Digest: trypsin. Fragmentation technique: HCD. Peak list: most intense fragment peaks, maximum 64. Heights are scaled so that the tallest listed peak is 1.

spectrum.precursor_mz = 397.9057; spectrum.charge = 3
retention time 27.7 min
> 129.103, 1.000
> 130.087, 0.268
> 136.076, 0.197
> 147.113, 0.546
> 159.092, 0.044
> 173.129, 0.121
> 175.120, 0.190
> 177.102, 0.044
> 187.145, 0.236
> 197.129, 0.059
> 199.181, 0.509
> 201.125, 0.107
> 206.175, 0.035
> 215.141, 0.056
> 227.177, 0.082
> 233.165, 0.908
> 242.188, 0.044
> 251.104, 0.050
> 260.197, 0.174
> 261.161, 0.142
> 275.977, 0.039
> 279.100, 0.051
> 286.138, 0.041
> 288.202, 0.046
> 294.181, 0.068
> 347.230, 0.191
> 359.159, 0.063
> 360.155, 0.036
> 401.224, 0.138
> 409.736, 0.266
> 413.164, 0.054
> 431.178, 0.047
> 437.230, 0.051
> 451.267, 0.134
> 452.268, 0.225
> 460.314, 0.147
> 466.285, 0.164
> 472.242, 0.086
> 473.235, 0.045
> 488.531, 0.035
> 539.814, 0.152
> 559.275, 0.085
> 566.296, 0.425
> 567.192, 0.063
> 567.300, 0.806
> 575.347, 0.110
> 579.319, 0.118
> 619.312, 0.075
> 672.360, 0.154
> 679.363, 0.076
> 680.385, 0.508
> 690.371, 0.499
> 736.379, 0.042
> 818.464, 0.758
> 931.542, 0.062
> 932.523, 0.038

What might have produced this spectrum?
1. IFIKDDISIK 99%

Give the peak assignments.
147.11 -> y1; 260.20 -> y2; 347.23 -> y3; 460.31 -> y4; 575.35 -> y5; 690.37 -> y6; 818.46 -> y7; 409.74 -> y7++; 931.54 -> y8; 466.29 -> y8++; 539.81 -> y9++; 261.16 -> b2; 932.52 -> b8; 129.10 -> y1-H2O; 130.09 -> y1-NH3; 242.19 -> y2-H2O; 672.36 -> y6-H2O; 401.22 -> y7-NH3++; 233.17 -> a2; 173.13 -> int. IS-CO; 201.13 -> int. IS; 359.16 -> int. KDD; 431.18 -> int. DDIS; 472.24 -> int. IKDD